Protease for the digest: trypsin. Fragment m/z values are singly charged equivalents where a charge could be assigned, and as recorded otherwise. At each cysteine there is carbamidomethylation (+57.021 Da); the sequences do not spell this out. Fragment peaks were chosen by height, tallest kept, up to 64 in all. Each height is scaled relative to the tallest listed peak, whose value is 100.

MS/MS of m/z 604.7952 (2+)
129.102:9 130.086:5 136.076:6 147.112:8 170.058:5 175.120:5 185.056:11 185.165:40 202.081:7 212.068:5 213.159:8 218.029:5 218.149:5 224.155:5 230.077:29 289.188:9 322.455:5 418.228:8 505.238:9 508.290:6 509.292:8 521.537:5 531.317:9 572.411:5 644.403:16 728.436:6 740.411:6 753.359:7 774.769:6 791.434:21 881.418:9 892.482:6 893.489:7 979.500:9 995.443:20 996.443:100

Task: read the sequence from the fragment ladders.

With a charge of 2+, the precursor at m/z 604.7952 amounts to 1207.576 Da as a neutral molecule.

For the y series, read from the C-terminus and start from water plus a proton (19.018):
y1 147.112: +128.094 = K
y2 218.149: +71.037 = A
y3 289.188: +71.039 = A
y4 418.228: +129.040 = E
y5 531.317: +113.089 = L/I
y6 644.403: +113.086 = L/I
y7 791.434: +147.031 = M(+15.99)
y8 892.482: +101.048 = T
y9 979.500: +87.018 = S
Remainder from the last y ion to MH+: 229.08 = maybe D + N; order not shown

The steps fix <229.08>STM[Oxidation]LLEAAK, where a mass stands for residues that they leave open. L stands for leucine or isoleucine, which have the same mass.

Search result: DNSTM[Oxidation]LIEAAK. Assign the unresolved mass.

Gap 229.08 -> DN (229.070)
Total: 1207.575 Da calculated, 1207.576 Da from the precursor.

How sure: near certain
Marked peaks: {"y1-H2O": 129.102, "y1-NH3": 130.086, "y1": 147.112, "a2": 202.081, "b2-H2O": 212.068, "y2": 218.149, "b2": 230.077, "y3": 289.188, "y4": 418.228, "y5": 531.317, "y6": 644.403, "y7": 791.434, "y8": 892.482, "y8 13C": 893.489, "y9": 979.500}